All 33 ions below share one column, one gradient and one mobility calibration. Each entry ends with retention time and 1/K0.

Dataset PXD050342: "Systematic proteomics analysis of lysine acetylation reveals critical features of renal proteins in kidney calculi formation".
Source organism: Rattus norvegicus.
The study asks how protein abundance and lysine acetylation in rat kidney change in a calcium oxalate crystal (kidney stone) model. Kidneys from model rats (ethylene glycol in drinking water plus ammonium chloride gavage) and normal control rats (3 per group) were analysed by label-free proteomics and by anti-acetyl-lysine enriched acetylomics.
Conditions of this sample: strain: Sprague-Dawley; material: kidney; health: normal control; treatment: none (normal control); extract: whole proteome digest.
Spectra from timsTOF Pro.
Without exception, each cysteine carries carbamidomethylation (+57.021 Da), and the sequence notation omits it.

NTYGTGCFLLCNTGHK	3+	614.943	40.9	0.888
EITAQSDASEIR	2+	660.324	18.6	0.970
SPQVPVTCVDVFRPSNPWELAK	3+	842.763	74.3	1.065
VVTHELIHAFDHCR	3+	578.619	29.8	0.870
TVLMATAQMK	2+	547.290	32.3	0.906
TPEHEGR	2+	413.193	4.1	0.770
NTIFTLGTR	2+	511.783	46.7	0.847
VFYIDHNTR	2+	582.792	21.0	0.948
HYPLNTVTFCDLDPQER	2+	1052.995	56.1	1.216
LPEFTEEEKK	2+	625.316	21.9	0.973
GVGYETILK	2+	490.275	40.3	0.850
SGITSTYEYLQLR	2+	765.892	60.2	1.059
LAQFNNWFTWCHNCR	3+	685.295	67.9	0.910
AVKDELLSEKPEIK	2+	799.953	30.4	1.092
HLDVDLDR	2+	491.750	21.9	0.881
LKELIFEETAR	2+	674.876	41.2	1.032
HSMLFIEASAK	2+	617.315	38.4	0.955
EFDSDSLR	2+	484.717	20.7	0.865
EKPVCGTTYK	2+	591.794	7.8	0.917
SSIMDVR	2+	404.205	22.5	0.782
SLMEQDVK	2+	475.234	16.8	0.850
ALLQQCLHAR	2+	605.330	22.3	0.943
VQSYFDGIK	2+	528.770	37.1	0.867
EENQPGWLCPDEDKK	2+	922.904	29.2	1.110
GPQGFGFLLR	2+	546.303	69.0	0.886
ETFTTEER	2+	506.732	11.7	0.860
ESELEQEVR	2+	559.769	17.6	0.903
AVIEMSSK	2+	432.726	16.7	0.778
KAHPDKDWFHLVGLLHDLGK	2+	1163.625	68.8	1.324
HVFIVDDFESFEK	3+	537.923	67.6	0.843
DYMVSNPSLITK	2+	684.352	46.9	1.002
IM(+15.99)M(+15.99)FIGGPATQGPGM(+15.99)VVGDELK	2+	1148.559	60.1	1.283
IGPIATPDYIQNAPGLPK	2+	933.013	67.4	1.164